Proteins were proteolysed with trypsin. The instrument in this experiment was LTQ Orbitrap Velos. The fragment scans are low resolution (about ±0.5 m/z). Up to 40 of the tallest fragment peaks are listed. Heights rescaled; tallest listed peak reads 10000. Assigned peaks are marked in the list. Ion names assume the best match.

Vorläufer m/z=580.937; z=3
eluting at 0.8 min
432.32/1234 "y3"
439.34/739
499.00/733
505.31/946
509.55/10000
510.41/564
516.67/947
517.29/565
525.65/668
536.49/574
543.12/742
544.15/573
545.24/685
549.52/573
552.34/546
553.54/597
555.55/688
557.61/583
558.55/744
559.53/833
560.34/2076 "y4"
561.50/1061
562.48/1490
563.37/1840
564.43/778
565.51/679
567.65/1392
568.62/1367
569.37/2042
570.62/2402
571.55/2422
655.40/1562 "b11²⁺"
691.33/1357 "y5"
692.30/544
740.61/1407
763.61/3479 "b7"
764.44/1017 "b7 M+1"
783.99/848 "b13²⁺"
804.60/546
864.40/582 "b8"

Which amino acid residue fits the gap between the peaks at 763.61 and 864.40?
That is a gap of 100.79, so it matches threonine (T) (residue mass 101.05).

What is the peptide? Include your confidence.
KFSEEAATWMQEQR
Chance of being right: 0.99

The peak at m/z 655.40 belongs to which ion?
The ion at m/z 655.40 is b11²⁺, corresponding to the first 11 residues (KFSEEAATWMQ), charge 2+.